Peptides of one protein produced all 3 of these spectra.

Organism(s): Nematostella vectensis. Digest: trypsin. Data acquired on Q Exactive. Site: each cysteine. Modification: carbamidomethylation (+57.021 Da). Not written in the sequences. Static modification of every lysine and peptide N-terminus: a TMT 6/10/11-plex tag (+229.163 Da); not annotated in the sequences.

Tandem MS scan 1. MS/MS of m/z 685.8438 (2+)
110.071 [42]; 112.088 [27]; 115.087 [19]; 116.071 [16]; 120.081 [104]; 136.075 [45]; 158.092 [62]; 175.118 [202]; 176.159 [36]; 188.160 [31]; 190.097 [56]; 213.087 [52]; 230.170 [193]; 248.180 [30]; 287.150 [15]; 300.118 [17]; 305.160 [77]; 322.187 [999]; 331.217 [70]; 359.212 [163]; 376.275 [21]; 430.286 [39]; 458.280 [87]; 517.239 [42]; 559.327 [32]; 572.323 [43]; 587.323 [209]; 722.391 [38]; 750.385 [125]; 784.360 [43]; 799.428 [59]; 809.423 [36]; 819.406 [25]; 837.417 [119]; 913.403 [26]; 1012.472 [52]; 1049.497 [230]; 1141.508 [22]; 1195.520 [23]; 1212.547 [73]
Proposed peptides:
1. EVEYSPDFR | 99%
Ions assigned:
110.071 [42] unknown; 112.088 [27] imm. R-17; 115.087 [19] unknown; 116.071 [16] unknown; 120.081 [104] imm. F; 136.075 [45] imm. Y; 158.092 [62] y1-17; 175.118 [202] y1; 176.159 [36] unknown; 188.160 [31] unknown; 190.097 [56] unknown; 213.087 [52] int. PD; 230.170 [193] intact tag; 248.180 [30] unknown; 287.150 [15] unknown; 300.118 [17] int. SPD; 305.160 [77] y2-17; 322.187 [999] y2; 331.217 [70] a1; 359.212 [163] b1; 376.275 [21] unknown; 430.286 [39] a2; 458.280 [87] b2; 517.239 [42] y4-17; 559.327 [32] a3; 572.323 [43] unknown; 587.323 [209] b3; 722.391 [38] a4; 750.385 [125] b4; 784.360 [43] y6; 799.428 [59] unknown; 809.423 [36] a5; 819.406 [25] b5-18; 837.417 [119] b5; 913.403 [26] y7; 1012.472 [52] y8; 1049.497 [230] b7; 1141.508 [22] unknown; 1195.520 [23] unknown; 1212.547 [73] unknown

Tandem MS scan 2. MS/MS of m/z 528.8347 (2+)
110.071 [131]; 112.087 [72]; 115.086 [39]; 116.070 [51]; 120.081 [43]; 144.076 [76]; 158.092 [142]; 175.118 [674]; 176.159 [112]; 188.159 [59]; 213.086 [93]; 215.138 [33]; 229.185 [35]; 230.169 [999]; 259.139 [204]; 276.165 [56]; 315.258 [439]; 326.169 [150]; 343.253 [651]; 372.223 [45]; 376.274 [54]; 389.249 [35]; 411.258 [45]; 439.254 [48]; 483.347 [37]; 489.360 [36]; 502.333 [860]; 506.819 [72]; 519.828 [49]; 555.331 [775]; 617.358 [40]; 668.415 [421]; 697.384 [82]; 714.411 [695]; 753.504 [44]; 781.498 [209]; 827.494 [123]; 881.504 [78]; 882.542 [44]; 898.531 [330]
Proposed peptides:
1. LPDLLTR | 99%
Ions assigned:
110.071 [131] unknown; 112.087 [72] imm. R-17; 115.086 [39] unknown; 116.070 [51] unknown; 120.081 [43] unknown; 144.076 [76] unknown; 158.092 [142] y1-17; 175.118 [674] y1; 176.159 [112] unknown; 188.159 [59] unknown; 213.086 [93] int. PD; 215.138 [33] int. LT; 229.185 [35] unknown; 230.169 [999] intact tag; 259.139 [204] y2-17; 276.165 [56] y2; 315.258 [439] a1; 326.169 [150] int. PDL; 343.253 [651] b1; 372.223 [45] y3-17; 376.274 [54] unknown; 389.249 [35] y3; 411.258 [45] unknown; 439.254 [48] int. PDLL; 483.347 [37] unknown; 489.360 [36] unknown; 502.333 [860] y4; 506.819 [72] unknown; 519.828 [49] prec-18^2; 555.331 [775] b3; 617.358 [40] y5; 668.415 [421] b4; 697.384 [82] y6-17; 714.411 [695] y6; 753.504 [44] a5; 781.498 [209] b5; 827.494 [123] unknown; 881.504 [78] unknown; 882.542 [44] b6; 898.531 [330] unknown

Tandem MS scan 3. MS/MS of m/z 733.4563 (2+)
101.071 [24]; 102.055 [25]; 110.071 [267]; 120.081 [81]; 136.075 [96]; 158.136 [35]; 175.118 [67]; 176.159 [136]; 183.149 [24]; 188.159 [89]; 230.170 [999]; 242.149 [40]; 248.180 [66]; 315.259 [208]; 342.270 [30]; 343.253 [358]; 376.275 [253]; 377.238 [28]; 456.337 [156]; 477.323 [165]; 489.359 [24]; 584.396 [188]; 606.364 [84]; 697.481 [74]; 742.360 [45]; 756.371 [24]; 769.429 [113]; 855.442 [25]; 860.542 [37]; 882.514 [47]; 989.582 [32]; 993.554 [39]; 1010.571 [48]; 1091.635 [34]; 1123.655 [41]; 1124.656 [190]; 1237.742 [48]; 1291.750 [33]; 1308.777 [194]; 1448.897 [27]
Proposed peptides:
1. IIQLYETK | 99%
Ions assigned:
101.071 [24] imm. Q; 102.055 [25] imm. E; 110.071 [267] unknown; 120.081 [81] unknown; 136.075 [96] imm. Y; 158.136 [35] unknown; 175.118 [67] unknown; 176.159 [136] unknown; 183.149 [24] unknown; 188.159 [89] unknown; 230.170 [999] intact tag; 242.149 [40] int. IQ; 248.180 [66] unknown; 315.259 [208] a1; 342.270 [30] unknown; 343.253 [358] b1; 376.275 [253] y1; 377.238 [28] unknown; 456.337 [156] b2; 477.323 [165] y2; 489.359 [24] unknown; 584.396 [188] b3; 606.364 [84] y3; 697.481 [74] b4; 742.360 [45] unknown; 756.371 [24] unknown; 769.429 [113] y4; 855.442 [25] unknown; 860.542 [37] b5; 882.514 [47] y5; 989.582 [32] b6; 993.554 [39] unknown; 1010.571 [48] y6; 1091.635 [34] unknown; 1123.655 [41] y7; 1124.656 [190] unknown; 1237.742 [48] unknown; 1291.750 [33] unknown; 1308.777 [194] unknown; 1448.897 [27] unknown

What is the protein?
Dynein axonemal heavy chain 2 (NEMVEDRAFT_v1g173194, A7SQG6).